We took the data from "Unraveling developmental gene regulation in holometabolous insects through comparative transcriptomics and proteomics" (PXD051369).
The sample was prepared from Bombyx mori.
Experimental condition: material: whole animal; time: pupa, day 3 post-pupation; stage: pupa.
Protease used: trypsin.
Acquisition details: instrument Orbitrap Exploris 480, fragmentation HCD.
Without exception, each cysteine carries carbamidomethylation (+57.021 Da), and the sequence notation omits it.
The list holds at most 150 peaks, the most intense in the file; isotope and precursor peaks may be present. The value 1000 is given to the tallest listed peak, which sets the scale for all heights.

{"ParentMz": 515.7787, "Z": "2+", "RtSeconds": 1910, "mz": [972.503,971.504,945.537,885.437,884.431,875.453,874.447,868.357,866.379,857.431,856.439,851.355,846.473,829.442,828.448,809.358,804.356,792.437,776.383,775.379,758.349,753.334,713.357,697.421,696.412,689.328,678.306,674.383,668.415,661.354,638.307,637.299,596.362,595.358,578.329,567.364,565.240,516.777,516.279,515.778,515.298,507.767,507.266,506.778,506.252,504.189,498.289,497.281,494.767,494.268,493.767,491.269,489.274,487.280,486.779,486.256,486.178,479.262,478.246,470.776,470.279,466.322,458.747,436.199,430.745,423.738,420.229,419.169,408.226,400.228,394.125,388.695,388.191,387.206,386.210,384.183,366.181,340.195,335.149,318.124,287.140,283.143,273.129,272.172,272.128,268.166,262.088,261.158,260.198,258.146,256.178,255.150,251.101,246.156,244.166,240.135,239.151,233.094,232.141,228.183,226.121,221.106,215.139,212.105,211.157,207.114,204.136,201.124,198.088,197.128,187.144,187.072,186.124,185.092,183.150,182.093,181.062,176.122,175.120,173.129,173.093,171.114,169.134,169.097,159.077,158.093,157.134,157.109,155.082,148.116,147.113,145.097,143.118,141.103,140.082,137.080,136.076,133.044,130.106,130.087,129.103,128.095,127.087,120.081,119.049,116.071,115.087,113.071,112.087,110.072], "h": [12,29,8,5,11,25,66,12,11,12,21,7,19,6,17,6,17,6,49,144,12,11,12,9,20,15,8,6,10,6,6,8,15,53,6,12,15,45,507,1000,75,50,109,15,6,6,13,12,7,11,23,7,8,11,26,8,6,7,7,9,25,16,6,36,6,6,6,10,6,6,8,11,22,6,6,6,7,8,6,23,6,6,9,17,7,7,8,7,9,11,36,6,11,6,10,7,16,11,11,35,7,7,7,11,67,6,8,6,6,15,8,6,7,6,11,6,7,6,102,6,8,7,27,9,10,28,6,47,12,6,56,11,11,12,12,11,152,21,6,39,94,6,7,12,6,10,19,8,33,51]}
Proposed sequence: RVPLETCR 99%
Mods: only the fixed ones
Chemical formula: C42H75N15O13S
Precursor error: +3.8 ppm
Intensity explained: 63%
Bond coverage: 6 of 7
Measured neutral mass: 1029.543 Da
Residues whose order the peaks leave open: P3-L4
Matched peaks: parent^2 at 515.778; parent^2 isotope at 516.279; y6 at 775.379; parent-17^2 at 507.266; y1 at 175.120; y7 at 874.447; b5 at 595.358; parent-17^2 isotope at 507.767; y6 isotope at 776.383; y1-18 at 157.109; parent^2 2nd isotope at 516.777; y3 at 436.199; b2 at 256.178; a2 at 228.183; imm. R-17 at 112.087; y1-17 at 158.093; y7 isotope at 875.453; y2-17 at 318.124; y6^2 at 388.191; imm. C(cam) at 133.044; b7 at 856.439; b6 at 696.412; a7 at 828.448; b2-17 at 239.151; parent-18^2 at 506.778; b5 isotope at 596.362; y4 at 565.240; a5 at 567.364; y6-17 at 758.349; y6^2 isotope at 388.695; y3-17 at 419.169; a6 at 668.415; b6 isotope at 697.421; b6-17^2 at 340.195; y2 at 335.149; b5-17 at 578.329; y1 isotope at 176.122
Likely also present: YDDM[+15.9949]AAAMK (2+, m/z 516.21): y1 at 147.113; b3 at 394.125; y4 at 420.229; y5 at 491.269; y7 at 753.334; y8 at 868.357